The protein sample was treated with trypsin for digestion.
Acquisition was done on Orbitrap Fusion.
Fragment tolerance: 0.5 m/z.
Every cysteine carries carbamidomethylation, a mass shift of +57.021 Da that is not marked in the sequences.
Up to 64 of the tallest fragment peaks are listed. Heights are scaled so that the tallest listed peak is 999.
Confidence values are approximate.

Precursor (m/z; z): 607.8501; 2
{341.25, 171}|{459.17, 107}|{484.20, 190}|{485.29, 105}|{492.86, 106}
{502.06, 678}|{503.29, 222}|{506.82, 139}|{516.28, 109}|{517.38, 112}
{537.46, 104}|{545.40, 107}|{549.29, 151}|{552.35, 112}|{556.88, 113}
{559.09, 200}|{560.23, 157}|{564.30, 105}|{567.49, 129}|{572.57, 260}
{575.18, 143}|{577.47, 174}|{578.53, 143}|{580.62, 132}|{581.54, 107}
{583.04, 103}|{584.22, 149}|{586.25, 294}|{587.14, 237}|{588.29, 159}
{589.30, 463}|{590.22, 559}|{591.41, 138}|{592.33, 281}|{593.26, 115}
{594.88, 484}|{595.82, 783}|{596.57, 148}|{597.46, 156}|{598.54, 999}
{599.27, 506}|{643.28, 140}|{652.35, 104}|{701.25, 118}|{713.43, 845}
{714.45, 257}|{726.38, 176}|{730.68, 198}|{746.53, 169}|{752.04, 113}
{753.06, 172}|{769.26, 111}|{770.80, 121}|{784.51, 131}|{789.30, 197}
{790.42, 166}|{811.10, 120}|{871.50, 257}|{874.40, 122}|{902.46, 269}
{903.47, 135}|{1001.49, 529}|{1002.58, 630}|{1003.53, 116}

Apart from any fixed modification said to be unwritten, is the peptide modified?
Nope.

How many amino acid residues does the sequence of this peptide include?
12 residues.

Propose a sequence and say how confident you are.
VLMSAPLSAGLR - firm, 99%

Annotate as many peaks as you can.
503.29 -> y(5); 713.43 -> y(7) +PL; 784.51 -> y(8) +A; 871.50 -> y(9) +S; 1002.58 -> y(10) +M; 502.06 -> y(10)++; 484.20 -> b(5)-H2O; 598.54 -> p-H2O++; 714.45 -> y(7) isotope; 1003.53 -> y(10) isotope

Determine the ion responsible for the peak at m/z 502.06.
The ion observed at m/z 502.06 is y(10)++. It represents the last 10 residues (MSAPLSAGLR), charge 2+.

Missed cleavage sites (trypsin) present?
No missed sites.

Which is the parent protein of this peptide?
KOW domain-containing protein (KP509_25G058700, A0A8T2RS37), residues 28 to 39.

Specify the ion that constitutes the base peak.
Peak at m/z 598.54, assigned p-H2O++: the whole peptide after loss of water.